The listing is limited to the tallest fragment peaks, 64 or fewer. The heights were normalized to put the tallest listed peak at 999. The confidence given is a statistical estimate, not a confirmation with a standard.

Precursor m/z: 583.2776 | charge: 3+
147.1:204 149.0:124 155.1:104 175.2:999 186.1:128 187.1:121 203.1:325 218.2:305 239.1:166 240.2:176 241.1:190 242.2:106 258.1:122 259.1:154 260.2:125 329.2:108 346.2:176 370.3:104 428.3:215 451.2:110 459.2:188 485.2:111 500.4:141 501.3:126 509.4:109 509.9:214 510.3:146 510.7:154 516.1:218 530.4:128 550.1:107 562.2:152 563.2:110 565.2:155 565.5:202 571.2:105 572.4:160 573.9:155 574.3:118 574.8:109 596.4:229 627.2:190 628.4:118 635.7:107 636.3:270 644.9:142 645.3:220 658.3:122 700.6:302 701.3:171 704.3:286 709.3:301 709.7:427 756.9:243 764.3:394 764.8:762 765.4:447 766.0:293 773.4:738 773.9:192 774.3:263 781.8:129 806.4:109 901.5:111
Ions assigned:
* 175.2 = a2
* 773.4 = y7 or y13++
* 709.7 = y12++
* 203.1 = b2
* 218.2 = y2
* 516.1 = y9++ or y13+++
* 147.1 = y1
* 459.2 = y4
* 346.2 = y3
* 644.9 = y11++
* 530.4 = y5
* 658.3 = y6
* 901.5 = y8
* 451.2 = y8++
* 329.2 = y3-NH3
* 571.2 = b5-H2O
Candidate sequences:
- AMQEEEEKDQALQAK - 99%
Modified residues: none; Elemental formula: C71H118N20O29S; Theoretical neutral mass: 1746.8094 Da; Error: +0.9 ppm; Cleavages seen: 10 of 14; Protein match: Probable splicing factor YJU2B (Yju2b, Q9D516); Residues: 196-210; Taxon: Mus musculus; Measured neutral mass: 1746.811 Da; Order not fixed by the main ion series: A1-M2, K8-D9

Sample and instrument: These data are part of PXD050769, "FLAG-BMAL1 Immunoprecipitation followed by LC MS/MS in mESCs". The sample material stems from Mus musculus. Recorded for this sample: strain: embryonic stem cells; material: nuclear extract; genotype: FLAG-BMAL1 expressing; treatment: anti-FLAG immunoprecipitation; extract: anti-FLAG pull-down, on-bead tryptic digest. The peptides result from digestion with trypsin. Instrument: LTQ Orbitrap; fragmentation: HCD. Expect fragment mass errors of up to 0.5 m/z.